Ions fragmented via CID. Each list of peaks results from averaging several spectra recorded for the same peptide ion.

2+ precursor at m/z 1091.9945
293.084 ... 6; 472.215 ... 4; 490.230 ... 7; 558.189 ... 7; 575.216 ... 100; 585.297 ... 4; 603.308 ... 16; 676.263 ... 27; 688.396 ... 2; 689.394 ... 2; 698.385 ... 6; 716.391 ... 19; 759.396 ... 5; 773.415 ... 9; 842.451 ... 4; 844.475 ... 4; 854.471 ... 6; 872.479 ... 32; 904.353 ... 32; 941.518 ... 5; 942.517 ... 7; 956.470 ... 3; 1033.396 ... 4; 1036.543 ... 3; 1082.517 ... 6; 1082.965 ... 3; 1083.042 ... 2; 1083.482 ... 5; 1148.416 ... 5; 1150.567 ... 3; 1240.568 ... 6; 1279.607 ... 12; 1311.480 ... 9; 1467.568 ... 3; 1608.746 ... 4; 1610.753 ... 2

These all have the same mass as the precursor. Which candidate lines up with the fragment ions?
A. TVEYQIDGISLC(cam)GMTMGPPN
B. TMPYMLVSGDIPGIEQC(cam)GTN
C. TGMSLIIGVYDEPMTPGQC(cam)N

Option C, TGMSLIIGVYDEPMTPGQC(cam)N. Per candidate, the matched b and y ions number 0 for A, 0 for B and 16 for C.

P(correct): 0.99
Assignments:
y5 575.22
y8 904.35
b9 872.48
y6 676.26
b7 716.39
b6 603.31
b12 1279.61
y11 1311.48
b8 773.42
b5 490.23
y5-NH3 558.19
y2 293.08
b7-H2O 698.39
b9-H2O 854.47
precursor-H2O²⁺ iso1 1083.48
y10 1148.42
a9 844.48
y9 1033.40
b15 1608.75
b6-H2O 585.30
b5-H2O 472.22
y13 1467.57
b11 1150.57
precursor-H2O²⁺ 1082.97
a7 688.40